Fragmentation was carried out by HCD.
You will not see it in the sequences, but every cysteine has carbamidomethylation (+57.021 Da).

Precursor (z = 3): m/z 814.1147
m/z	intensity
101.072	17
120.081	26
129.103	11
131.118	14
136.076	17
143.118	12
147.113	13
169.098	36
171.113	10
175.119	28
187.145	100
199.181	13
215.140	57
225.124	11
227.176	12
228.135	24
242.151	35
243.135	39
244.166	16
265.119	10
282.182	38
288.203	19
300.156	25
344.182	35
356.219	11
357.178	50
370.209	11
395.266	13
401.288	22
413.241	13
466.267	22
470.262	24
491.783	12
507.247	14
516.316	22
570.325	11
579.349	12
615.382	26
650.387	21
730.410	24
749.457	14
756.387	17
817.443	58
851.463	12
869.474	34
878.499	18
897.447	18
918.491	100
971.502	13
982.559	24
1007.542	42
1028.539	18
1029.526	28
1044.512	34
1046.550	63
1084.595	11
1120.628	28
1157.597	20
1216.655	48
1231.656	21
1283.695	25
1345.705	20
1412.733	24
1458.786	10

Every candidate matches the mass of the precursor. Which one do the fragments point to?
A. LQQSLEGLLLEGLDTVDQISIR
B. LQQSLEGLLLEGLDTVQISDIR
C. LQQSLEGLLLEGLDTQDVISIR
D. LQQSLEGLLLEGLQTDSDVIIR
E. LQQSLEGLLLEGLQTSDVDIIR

The peptide is LQQSLEGLLLEGLQTSDVDIIR (E). Matched b and y ions: 13 for A, 13 for B, 13 for C, 16 for D and 18 for E.

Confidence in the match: 99%
Fragment annotation:
y(1)	175.12
y(2)	288.20
y(3)	401.29
y(4)	516.32
y(5)	615.38
y(6)	730.41
y(7)	817.44
y(8)	918.49
y(9)	1046.55
y(11)	1216.66
y(12)	1345.71
y(13)	1458.79
b(2)	242.15
b(3)	370.21
b(5)	570.33
b(7)	756.39
b(8)	869.47
b(9)	982.56
y(9)-H2O	1028.54
y(9)-NH3	1029.53
b(2)-NH3	225.12
b(8)-H2O	851.46
internal LEG	300.16
internal LLE	356.22
internal LEGL	413.24
immonium Q	101.07